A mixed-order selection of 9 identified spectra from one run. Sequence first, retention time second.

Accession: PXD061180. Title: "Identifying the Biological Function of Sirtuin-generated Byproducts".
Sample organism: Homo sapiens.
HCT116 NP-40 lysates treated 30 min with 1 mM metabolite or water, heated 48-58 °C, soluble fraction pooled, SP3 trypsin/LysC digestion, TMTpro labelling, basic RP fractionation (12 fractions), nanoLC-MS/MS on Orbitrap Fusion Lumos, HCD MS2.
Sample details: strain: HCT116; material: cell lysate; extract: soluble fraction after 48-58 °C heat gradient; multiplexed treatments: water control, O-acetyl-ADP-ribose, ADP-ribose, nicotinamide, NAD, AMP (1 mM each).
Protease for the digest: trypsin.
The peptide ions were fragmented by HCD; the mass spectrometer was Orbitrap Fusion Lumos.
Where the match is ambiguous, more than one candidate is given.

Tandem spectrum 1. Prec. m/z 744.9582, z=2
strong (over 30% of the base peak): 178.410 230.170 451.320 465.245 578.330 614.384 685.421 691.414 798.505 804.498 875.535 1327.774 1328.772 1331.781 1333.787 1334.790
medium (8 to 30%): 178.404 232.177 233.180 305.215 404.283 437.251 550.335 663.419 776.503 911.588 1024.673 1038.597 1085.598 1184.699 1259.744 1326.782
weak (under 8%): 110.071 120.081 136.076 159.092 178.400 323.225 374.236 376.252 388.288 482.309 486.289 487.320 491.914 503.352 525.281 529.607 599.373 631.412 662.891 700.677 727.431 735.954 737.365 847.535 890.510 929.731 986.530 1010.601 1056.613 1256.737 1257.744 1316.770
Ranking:
1. [TMTpro]-C[Carbamidomethyl]LLLAYK[TMTpro]	0.99
Annotated peaks:
immonium Y	136.076
whole tag	305.215
a1	437.251
y1	451.320
b1	465.245
a2	550.335
b2	578.330
y2	614.384
a3	663.419
y3	685.421
b3	691.414
p-18^2	735.954
a4	776.503
y4	798.505
b4	804.498
a5	847.535
b5	875.535
y5	911.588
a6	1010.601
y6	1024.673
b6	1038.597
Eluted at 59.7 min

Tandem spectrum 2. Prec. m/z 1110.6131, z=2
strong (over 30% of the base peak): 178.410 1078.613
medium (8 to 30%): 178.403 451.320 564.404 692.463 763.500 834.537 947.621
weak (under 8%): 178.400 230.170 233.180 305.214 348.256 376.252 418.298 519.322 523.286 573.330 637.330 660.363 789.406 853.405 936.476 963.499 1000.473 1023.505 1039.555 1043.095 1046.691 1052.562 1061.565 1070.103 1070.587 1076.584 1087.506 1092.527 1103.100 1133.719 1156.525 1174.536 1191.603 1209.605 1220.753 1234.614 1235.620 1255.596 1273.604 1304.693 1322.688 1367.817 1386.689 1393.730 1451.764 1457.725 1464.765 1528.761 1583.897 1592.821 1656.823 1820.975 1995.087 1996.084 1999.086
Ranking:
1. [TMTpro]-AM[Oxidation]NSEFSSVLAAQLK[TMTpro]	0.99
Annotated peaks:
whole tag	305.214
a1	348.256
b1	376.252
y1	451.320
b2	523.286
y2	564.404
b3-64	573.330
b3	637.330
b4-64	660.363
y3	692.463
y4	763.500
b5-64	789.406
y5	834.537
b5	853.405
b6-64	936.476
y6	947.621
b6	1000.473
b7-64	1023.505
y7	1046.691
p-64^2	1078.613
b7	1087.506
y8	1133.719
b8-18	1156.525
b8	1174.536
b9-64	1209.605
y9	1220.753
b9-18	1255.596
b9	1273.604
b10-64	1322.688
y10	1367.817
b10	1386.689
b11-64	1393.730
b11	1457.725
b12-64	1464.765
b12	1528.761
y12	1583.897
b13-64	1592.821
b13	1656.823
Eluted at 68.1 min

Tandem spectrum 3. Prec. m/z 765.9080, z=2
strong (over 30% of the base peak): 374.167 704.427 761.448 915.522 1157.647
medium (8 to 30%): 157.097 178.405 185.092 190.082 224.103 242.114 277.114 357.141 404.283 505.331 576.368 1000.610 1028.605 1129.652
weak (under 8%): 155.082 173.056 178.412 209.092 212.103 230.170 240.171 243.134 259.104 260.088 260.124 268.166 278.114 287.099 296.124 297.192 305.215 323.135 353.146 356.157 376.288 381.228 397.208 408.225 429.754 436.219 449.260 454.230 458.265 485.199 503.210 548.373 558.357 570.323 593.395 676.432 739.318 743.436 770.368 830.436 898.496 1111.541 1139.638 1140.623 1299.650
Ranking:
1. [TMTpro]-VTAQGPGLEPSGN	0.99
Annotated peaks:
internal-GP	155.082
internal-PS-28	157.097
y2-17	173.056
internal-PS	185.092
y2	190.082
internal-GPG	212.103
internal-PSG-18	224.103
internal-PSG	242.114
internal-LE	243.134
y3-18	259.104
y3-17	260.088
internal-PGL	268.166
y3	277.114
whole tag	305.215
y4-18	356.157
y4-17	357.141
y4	374.167
a1	376.288
internal-PGLE	397.208
b1	404.283
y5-18	485.199
y5	503.210
b2	505.331
a3	548.373
b3-18	558.357
b3	576.368
a4	676.432
b4	704.427
b5-18	743.436
b5	761.448
y8	770.368
b7-17	898.496
b7	915.522
a8	1000.610
b8	1028.605
a9	1129.652
b9-18	1139.638
b9-17	1140.623
b9	1157.647
Eluted at 22.3 min

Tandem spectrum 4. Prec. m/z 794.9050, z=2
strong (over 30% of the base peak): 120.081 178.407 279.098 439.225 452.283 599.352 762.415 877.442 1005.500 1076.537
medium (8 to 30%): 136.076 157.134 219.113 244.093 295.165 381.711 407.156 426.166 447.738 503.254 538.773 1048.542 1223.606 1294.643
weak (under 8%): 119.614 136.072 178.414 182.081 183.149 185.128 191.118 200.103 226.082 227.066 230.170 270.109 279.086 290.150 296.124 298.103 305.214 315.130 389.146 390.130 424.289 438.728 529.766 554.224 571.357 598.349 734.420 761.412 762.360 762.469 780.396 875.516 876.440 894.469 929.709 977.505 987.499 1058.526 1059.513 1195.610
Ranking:
1. [TMTpro]-FFYDQAFAIY	0.99
Annotated peaks:
immonium F	120.081
immonium Y	136.076
internal-AI-28	157.134
y1	182.081
internal-AI	185.128
internal-AF-28	191.118
internal-QA	200.103
internal-AF	219.113
internal-DQ	244.093
internal-YD	279.098
internal-AFA	290.150
y2	295.165
whole tag	305.214
internal-DQA	315.130
internal-YDQ	407.156
a1	424.289
internal-FYD	426.166
b1	452.283
internal-FYDQ	554.224
a2	571.357
b2	599.352
a3	734.420
b3	762.415
b4	877.442
a5	977.505
b5-18	987.499
b5	1005.500
a6	1048.542
b6-18	1058.526
b6-17	1059.513
b6	1076.537
a7	1195.610
b7	1223.606
b8	1294.643
Eluted at 84.8 min

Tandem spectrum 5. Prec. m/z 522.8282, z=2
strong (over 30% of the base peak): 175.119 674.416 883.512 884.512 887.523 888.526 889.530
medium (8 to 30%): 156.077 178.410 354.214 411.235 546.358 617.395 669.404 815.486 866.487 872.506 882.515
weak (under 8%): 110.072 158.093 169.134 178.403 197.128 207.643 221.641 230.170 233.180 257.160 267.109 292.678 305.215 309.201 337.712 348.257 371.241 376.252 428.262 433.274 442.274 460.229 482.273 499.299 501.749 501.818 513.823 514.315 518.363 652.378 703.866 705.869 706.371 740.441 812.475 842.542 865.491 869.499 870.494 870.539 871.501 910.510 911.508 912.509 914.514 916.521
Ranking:
1. [TMTpro]-AGLAGPVR	0.99
Annotated peaks:
y1-17	158.093
y1	175.119
y2-17	257.160
whole tag	305.215
a1	348.257
y3-17	354.214
y3	371.241
b1	376.252
y4-17	411.235
y4	428.262
b2	433.274
y5-17	482.273
y5	499.299
p-18^2	513.823
p-17^2	514.315
a3	518.363
b3	546.358
b4	617.395
y7-17	652.378
y7	669.404
b5	674.416
a7	842.542
b7	870.539
Eluted at 13.7 min

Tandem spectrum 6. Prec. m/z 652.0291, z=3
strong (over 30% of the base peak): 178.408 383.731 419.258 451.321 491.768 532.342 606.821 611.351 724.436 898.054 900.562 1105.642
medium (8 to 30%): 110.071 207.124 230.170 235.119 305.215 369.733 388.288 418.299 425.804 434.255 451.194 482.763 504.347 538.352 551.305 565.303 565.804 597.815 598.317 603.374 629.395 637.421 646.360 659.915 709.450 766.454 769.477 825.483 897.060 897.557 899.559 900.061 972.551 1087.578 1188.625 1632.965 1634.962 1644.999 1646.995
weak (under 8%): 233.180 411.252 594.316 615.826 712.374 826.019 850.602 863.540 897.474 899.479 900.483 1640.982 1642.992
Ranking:
1. [TMTpro]-NLPHTDFTLC[Carbamidomethyl]K[TMTpro]	0.99
Annotated peaks:
immonium H	110.071
internal-PH-28	207.124
internal-PH	235.119
whole tag	305.215
b4^2	383.731
b1	419.258
b5^2	434.255
internal-PHTD	451.194
y1	451.321
b6-18^2	482.763
b6^2	491.768
a2	504.347
b2	532.342
b7^2	565.303
b7^2 iso1	565.804
b8-18^2	606.821
y2	611.351
b8^2	615.826
b3	629.395
p-17^3	646.360
y3	724.436
b4	766.454
y4	825.483
y5	972.551
y6	1087.578
y7	1188.625
Eluted at 40.9 min

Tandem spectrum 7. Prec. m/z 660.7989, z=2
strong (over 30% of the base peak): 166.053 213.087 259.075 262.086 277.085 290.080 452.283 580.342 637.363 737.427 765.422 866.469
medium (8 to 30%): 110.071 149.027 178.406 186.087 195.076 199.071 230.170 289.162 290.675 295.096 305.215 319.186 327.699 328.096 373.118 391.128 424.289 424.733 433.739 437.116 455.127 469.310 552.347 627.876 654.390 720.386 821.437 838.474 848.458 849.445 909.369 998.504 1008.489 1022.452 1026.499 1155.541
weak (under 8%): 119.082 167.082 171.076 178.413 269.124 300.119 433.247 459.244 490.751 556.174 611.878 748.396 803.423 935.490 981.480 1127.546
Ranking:
1. [TMTpro]-FQGQTC[Carbamidomethyl]EM[Oxidation]	0.99
Annotated peaks:
y1	166.053
internal-QG	186.087
internal-TC[Carbamidomethyl]	262.086
y2-18	277.085
internal-C[Carbamidomethyl]E	290.080
y2	295.096
whole tag	305.215
y3-64	391.128
a1	424.289
y3-18	437.116
b1	452.283
y3	455.127
a2	552.347
y4	556.174
b2	580.342
b3	637.363
a4	737.427
b4-17	748.396
b4	765.422
a5	838.474
b5-18	848.458
b5-17	849.445
b5	866.469
a6	998.504
b6-18	1008.489
b6	1026.499
a7	1127.546
b7	1155.541
Eluted at 11.9 min

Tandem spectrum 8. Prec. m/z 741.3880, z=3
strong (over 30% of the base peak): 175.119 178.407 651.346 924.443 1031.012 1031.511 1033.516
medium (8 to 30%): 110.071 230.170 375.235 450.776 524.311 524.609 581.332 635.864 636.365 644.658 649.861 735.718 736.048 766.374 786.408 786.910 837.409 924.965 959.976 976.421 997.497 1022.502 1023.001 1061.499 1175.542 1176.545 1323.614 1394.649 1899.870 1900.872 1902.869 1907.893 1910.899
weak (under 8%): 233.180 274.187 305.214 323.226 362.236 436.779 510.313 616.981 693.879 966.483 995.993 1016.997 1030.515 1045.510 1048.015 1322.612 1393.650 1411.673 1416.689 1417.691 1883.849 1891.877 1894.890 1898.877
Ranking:
1. LLLLRGYAFNHSADFETVR	0.90
Annotated peaks:
immonium H	110.071
y1	175.119
y2	274.187
y3	375.235
y5	651.346
p-17^3	735.718
p-17^3 iso1	736.048
y6	766.374
y7	837.409
y8	924.443
b17-17^2	966.483
y9	1061.499
y10	1175.542
y10 iso1	1176.545
y11	1322.612
y11 iso1	1323.614
y12	1393.650
y12 iso1	1394.649
Eluted at 24.3 min

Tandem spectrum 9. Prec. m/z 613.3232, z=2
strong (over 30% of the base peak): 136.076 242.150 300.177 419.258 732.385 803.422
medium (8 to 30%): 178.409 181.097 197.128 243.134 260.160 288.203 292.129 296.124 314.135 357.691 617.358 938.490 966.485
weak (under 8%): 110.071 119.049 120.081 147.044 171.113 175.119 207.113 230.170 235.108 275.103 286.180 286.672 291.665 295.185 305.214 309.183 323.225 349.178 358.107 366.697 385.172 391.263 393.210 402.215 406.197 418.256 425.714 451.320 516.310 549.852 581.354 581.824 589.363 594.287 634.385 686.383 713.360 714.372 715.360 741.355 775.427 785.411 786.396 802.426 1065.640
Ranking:
1. [TMTpro]-NPTDAYQL	0.99
Annotated peaks:
immonium Y	136.076
internal-AY-28	207.113
internal-AY	235.108
y2-18	242.150
y2-17	243.134
y2	260.160
internal-YQ	292.129
internal-PTD-18	296.124
whole tag	305.214
internal-PTD	314.135
internal-PTDA	385.172
a1	391.263
y3-17	406.197
b1	419.258
b2	516.310
a3	589.363
b3	617.358
b4-18	714.372
b4-17	715.360
b4	732.385
a5	775.427
b5-18	785.411
b5-17	786.396
b5	803.422
a6	938.490
b6	966.485
Eluted at 29.0 min